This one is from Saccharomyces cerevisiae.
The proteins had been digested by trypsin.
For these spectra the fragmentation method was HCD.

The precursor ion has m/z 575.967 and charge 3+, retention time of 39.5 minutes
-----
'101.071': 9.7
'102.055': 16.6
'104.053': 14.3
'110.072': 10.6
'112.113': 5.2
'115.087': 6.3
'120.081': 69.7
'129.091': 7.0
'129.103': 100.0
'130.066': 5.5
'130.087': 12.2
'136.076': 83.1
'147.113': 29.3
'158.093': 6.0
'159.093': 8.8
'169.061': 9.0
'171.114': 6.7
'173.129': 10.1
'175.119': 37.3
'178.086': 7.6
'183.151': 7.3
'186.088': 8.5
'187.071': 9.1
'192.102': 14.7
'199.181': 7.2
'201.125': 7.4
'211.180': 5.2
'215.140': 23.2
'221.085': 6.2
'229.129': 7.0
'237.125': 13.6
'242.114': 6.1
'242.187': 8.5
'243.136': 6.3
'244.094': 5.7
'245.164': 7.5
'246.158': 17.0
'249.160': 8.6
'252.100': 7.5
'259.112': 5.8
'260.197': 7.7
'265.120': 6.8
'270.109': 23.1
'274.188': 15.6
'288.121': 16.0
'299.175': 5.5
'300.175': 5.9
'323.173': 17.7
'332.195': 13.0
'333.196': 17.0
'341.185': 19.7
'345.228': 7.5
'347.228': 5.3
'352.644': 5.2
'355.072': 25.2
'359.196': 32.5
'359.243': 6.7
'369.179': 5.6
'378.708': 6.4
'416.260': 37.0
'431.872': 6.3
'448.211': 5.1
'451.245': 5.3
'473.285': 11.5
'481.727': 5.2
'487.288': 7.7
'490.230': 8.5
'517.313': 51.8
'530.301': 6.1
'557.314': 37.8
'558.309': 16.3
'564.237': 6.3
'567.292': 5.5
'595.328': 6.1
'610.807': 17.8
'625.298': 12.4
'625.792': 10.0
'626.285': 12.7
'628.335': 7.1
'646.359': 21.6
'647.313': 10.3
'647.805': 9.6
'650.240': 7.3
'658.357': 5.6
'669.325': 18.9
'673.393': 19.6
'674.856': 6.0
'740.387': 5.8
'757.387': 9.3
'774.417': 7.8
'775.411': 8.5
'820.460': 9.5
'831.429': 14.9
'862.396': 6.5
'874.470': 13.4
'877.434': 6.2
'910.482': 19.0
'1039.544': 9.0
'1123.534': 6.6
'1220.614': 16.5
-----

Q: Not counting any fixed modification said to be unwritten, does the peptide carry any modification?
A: Nope.

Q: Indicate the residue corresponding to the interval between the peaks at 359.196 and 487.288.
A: Observed 128.092, residue mass 128.095, matched to lysine (K).

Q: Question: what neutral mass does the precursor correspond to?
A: Result 1724.879 Da; calc: (m/z − 1.00728) × 3.

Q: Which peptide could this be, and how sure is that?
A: YTLKPGDMFSVKPDK
Assignment confidence: 99%
Could also be: n/a

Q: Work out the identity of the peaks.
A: 147.113 is y1; 359.196 is y3; 487.288 is y4; 673.393 is y6; 820.460 is y7; 1220.614 is y11; 610.807 is y11 2+; 674.856 is y12 2+; 265.120 is b2; 775.411 is b7; 129.103 is y1-H2O; 130.087 is y1-NH3; 341.185 is y3-H2O; 757.387 is b7-H2O; 237.125 is a2; 270.109 is int. PGD; 104.053 is Imm-M; 120.081 is Imm-F; 136.076 is Imm-Y

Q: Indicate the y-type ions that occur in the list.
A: y1, y3, y4, y6, y7, y11 and y12.

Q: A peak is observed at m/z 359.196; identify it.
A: The peak at m/z 359.196 is the ion y3, which here means the last 3 residues (PDK), charge 1+.

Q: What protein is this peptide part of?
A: Small ribosomal subunit protein uS4m (NAM9, P27929), residues 142 to 156.